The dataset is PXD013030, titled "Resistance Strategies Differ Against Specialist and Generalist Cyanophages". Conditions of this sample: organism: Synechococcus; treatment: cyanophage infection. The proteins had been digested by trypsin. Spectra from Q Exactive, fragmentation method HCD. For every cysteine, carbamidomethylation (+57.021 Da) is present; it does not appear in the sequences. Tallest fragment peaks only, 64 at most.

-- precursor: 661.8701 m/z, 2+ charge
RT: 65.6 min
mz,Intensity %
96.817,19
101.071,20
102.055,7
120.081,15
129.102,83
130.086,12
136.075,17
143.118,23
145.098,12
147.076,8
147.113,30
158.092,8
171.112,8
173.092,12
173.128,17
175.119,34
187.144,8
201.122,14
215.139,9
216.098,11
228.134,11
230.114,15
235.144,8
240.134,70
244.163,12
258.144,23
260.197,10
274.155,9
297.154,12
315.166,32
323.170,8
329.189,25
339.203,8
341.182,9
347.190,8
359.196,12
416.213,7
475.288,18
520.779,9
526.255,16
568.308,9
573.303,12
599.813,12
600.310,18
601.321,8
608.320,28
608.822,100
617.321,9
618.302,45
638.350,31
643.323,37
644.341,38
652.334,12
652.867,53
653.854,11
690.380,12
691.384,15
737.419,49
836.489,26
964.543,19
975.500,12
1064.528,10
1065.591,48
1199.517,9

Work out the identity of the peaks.
imm(Q) 101.07 | a1 102.06 | y1-H2O 129.10 | y1-NH3 130.09 | imm(Y) 136.08 | y1 147.11 | b2-H2O 240.13 | b2 258.14 | y2 260.20 | b3-H2O 341.18 | b3 359.20 | b7-NH3(2+) 416.21 | y4 475.29 | b5-H2O 568.31 | y5 638.35 | precursor-H2O(2+) 652.87 | y6 737.42 | y7 836.49 | y8 964.54 | y9 1065.59

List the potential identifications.
EKTQVVYSQIK
Confidence: 0.99